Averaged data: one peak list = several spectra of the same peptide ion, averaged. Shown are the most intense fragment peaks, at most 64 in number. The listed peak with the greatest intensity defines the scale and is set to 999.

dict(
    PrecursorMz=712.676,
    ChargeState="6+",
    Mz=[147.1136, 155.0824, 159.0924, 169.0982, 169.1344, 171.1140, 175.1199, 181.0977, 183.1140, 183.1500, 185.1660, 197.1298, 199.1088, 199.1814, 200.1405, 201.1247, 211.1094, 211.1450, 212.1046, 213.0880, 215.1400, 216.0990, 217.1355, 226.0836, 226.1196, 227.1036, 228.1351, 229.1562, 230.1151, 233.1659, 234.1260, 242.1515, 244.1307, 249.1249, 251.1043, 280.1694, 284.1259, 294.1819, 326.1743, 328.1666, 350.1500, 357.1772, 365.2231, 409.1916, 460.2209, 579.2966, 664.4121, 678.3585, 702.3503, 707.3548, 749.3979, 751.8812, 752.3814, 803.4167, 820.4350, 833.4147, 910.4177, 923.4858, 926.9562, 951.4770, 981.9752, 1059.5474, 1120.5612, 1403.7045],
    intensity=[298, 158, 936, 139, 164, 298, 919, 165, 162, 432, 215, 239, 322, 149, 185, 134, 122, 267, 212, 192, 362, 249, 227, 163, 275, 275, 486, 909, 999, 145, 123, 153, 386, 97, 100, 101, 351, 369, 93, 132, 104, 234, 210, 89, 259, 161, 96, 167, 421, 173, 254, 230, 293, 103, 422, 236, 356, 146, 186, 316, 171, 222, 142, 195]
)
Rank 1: INELAHAAMTNQDYPTFNFLQWYVSEQHEEEKLFK
Match probability: 90%
Elemental formula: C195H280N48O59S; Theoretical neutral mass: 4270.0106 Da; Matched intensity: 37%; Backbone bonds with an ion: 14 of 34; Organism: Escherichia coli; Order taken from the database: I1-N2, L4-H6, T10-N18, F19-W22, S25-Q27, H28-E30, E31-L33
Ion assignments: 159.0924: imm W; 228.1351: b2; 820.4350: b8; 702.3503: y11^2+; 294.1819: y2; 951.4770: b9; 147.1136: y1; 752.3814: y12^2+ isotope; 460.2209: int. PTFN; 749.3979: b7; 833.4147: y13^2+; 357.1772: b3; 751.8812: y12^2+; 1059.5474: y8; 200.1405: a2; 981.9752: y15-17^2+; 678.3585: b6; 923.4858: a9; 1120.5612: y17^2+; 211.1094: b2-17; 803.4167: b8-17; 664.4121: y5; 409.1916: int. FNF

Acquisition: The sample is from Escherichia coli. The technique used to fragment the peptides was HCD.